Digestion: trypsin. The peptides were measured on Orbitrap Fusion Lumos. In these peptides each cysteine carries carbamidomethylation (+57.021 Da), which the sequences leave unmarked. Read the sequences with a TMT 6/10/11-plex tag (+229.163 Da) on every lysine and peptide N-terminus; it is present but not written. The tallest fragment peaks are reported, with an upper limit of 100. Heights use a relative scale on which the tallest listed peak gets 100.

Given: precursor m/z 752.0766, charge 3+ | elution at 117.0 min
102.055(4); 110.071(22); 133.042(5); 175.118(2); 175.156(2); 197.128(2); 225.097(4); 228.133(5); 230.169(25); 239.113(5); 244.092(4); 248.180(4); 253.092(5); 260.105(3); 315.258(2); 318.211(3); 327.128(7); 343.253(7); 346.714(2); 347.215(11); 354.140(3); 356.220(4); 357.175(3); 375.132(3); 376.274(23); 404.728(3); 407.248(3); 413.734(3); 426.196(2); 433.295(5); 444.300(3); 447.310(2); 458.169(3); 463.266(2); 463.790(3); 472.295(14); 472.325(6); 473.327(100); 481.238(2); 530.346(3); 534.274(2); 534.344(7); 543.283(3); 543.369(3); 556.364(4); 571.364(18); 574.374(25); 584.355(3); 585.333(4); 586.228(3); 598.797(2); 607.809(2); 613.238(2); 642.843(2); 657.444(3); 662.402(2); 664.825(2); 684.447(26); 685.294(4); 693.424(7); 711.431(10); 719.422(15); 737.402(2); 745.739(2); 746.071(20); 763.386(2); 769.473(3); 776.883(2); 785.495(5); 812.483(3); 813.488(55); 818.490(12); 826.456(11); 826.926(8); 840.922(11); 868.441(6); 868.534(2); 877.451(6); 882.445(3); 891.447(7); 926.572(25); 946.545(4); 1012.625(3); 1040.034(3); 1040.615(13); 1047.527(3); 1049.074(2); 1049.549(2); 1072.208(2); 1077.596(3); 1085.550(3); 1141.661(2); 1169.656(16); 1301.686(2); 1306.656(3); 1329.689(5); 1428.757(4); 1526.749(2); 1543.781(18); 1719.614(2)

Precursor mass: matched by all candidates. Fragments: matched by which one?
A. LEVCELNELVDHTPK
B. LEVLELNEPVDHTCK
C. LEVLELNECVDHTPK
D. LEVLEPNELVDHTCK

Candidate C, LEVLELNECVDHTPK. Ion types: b and y; matched: 16 for A, 13 for B, 25 for C and 6 for D.

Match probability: 0.99
Ions assigned: 102.055: imm(E), 110.071: imm(H), 133.042: imm(C(cam)), 225.097: int(DH-CO), 228.133: int(LN), 230.169: intact tag, 239.113: int(HT), 244.092: int(NE), 253.092: int(DH), 260.105: int(CV), 315.258: a1, 343.253: b1, 347.215: y4-H2O^2, 354.140: int(DHT), 356.220: y4^2, 357.175: int(ELN), 375.132: int(CVD), 376.274: y1, 404.728: y5-H2O^2, 413.734: y5^2, 444.300: a2, 463.266: y6^2, 472.295: b2, 473.327: y2, 534.274: y7-H2O^2, 543.283: y7^2, 543.369: a3, 556.364: y3-H2O, 571.364: b3, 574.374: y3, 598.797: y8-H2O^2, 607.809: y8^2, 664.825: y9^2, 684.447: b4, 693.424: y4-H2O, 711.431: y4, 746.071: precursor-H2O^3, 776.883: y11-H2O^2, 785.495: a5, 813.488: b5, 826.456: y5, 840.922: b12^2, 882.445: b13-H2O^2, 891.447: b13^2, 926.572: b6, 1012.625: a7, 1040.615: b7, 1085.550: y7, 1141.661: a8, 1169.656: b8, 1301.686: a9, 1329.689: b9, 1428.757: b10, 1526.749: b11-NH3, 1543.781: b11